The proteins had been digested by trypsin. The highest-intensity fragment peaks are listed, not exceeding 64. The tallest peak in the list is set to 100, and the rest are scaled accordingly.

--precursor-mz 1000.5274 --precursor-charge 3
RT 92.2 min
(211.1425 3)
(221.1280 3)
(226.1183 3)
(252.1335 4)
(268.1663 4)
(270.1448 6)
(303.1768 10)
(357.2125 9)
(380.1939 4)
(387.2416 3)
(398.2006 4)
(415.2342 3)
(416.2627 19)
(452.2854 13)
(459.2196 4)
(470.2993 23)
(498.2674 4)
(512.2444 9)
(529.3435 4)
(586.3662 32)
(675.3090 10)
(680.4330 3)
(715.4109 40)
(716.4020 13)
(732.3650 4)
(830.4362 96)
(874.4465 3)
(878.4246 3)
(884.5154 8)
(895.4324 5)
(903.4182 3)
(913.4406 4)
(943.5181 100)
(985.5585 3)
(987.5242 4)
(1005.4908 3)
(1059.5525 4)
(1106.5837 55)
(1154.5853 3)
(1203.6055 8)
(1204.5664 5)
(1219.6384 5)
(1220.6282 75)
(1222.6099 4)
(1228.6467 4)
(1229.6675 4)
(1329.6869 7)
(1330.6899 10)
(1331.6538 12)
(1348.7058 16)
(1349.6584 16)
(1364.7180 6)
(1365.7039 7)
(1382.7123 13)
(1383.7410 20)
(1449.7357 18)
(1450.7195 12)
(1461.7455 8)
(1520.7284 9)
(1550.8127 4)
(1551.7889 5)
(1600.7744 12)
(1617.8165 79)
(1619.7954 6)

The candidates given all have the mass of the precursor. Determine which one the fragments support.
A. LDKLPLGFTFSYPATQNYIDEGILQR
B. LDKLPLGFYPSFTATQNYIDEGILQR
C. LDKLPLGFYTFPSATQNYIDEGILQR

A fits best.

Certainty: 0.99
Fragment matches: 303.1768 [y2] | 416.2627 [y3] | 529.3435 [y4] | 586.3662 [y5] | 715.4109 [y6] | 830.4362 [y7] | 943.5181 [y8] | 1106.5837 [y9] | 1220.6282 [y10] | 1348.7058 [y11] | 1449.7357 [y12] | 1617.8165 [y14] | 357.2125 [b3] | 470.2993 [b4] | 680.4330 [b6] | 884.5154 [b8] | 985.5585 [b9] | 1382.7123 [b12] | 1550.8127 [b14] | 1203.6055 [y10-NH3] | 1330.6899 [y11-H2O] | 1331.6538 [y11-NH3] | 1600.7744 [y14-NH3] | 452.2854 [b4-H2O] | 1364.7180 [b12-H2O] | 1365.7039 [b12-NH3] | 211.1425 [int(LP)] | 252.1335 [int(PAT-H2O)] | 268.1663 [int(PLG)] | 270.1448 [int(PAT)] | 398.2006 [int(PATQ)] | 415.2342 [int(PLGF)] | 512.2444 [int(PATQN)] | 675.3090 [int(PATQNY)]